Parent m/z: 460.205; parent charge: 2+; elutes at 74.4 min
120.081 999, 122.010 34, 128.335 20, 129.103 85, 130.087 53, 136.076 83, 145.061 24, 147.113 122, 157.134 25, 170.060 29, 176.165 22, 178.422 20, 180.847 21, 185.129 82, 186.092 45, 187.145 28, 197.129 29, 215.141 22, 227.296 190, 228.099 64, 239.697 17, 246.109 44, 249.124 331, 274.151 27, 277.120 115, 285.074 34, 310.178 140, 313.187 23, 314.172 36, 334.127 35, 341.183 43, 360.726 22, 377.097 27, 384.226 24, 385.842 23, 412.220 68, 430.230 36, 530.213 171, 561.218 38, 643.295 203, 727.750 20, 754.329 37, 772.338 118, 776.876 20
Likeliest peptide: FEIAC(mmts)YK, confident
Mods: methylthio (MMTS) blocking on C5 | Theoretical neutral mass: 918.3979 Da | Intensity explained: 72% | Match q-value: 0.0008 | Neutral mass: 918.395 Da | Residues the ladder does not order: A4-C5
Peak annotations:
120.08  immonium F
129.10  y_1-H2O
130.09  y_1-NH3
136.08  immonium Y
147.11  y_1
157.13  internal IA-CO
185.13  internal IA
249.12  a_2
277.12  b_2
310.18  y_2
314.17  internal EIA
334.13  internal IAC(mmts)
530.21  y_4
643.30  y_5
754.33  y_6-H2O
772.34  y_6

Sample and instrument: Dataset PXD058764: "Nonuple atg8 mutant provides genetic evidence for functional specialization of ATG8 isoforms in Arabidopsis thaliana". The sample derives from Arabidopsis thaliana. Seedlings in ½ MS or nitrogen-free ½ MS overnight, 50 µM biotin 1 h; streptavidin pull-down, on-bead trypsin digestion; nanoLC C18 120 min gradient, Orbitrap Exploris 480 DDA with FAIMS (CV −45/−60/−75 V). Enzyme used for proteolysis: trypsin. Data were collected with HCD fragmentation on Orbitrap Exploris 480.